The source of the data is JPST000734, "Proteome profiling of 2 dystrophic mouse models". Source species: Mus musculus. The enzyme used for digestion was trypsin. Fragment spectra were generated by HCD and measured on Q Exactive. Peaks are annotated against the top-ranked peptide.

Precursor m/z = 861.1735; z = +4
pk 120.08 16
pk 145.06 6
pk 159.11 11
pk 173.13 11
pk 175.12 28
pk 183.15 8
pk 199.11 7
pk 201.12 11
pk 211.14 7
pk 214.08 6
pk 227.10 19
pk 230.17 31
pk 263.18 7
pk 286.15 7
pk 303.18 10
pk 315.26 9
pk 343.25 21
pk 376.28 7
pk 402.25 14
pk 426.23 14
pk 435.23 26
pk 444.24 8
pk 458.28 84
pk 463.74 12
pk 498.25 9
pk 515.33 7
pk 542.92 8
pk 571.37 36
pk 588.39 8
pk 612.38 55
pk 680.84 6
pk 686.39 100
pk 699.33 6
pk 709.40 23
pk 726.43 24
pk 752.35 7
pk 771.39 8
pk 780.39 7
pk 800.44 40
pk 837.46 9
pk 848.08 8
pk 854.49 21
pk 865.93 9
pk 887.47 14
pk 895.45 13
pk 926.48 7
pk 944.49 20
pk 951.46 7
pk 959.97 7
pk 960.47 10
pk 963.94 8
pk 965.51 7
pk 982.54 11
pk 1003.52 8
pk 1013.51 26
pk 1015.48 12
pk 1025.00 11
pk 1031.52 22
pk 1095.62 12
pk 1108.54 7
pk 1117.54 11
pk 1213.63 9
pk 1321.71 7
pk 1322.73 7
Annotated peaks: [(175.12, "y1 +R"), (303.18, "y2 +Q"), (402.25, "y3 +V"), (515.33, "y4 +L"), (612.38, "y5 +P"), (726.43, "y6 +N"), (854.49, "y7 +Q"), (982.54, "y8 +Q"), (1095.62, "y9 +L"), (780.39, "y13(2+)"), (343.25, "b1 +(tmt)-L"), (458.28, "b2 +D"), (571.37, "b3 +L"), (686.39, "b4 +D"), (800.44, "b5 +N"), (887.47, "b6 +S"), (944.49, "b7 +G"), (1031.52, "b8 +S"), (286.15, "y2-NH3"), (709.40, "y6-NH3"), (837.46, "y7-NH3"), (965.51, "y8-NH3"), (771.39, "y13-H2O(2+)"), (926.48, "b7-H2O"), (1013.51, "b8-H2O"), (1213.63, "b10-H2O"), (315.26, "a1"), (1003.52, "a8"), (145.06, "int. SG"), (173.13, "int. SL-CO"), (183.15, "int. LP-CO"), (201.12, "int. SL"), (211.14, "int. LP"), (120.08, "F immonium"), (230.17, "tag ion")]
Proposed peptide: (tmt)-LDLDNSGSLSVEEFM(ox)SLPELQQNPLVQR with a calcium ion in place of two protons (+37.947 Da); the site is not settled (0.80) / (tmt)-LDLDNSGSLSVEEFMSLP(ox)ELQQNPLVQR with a calcium ion in place of two protons (+37.947 Da) (unlocalised) (0.10)
Same sequence; the site is what is uncertain.
Neutral mass: 3440.665 Da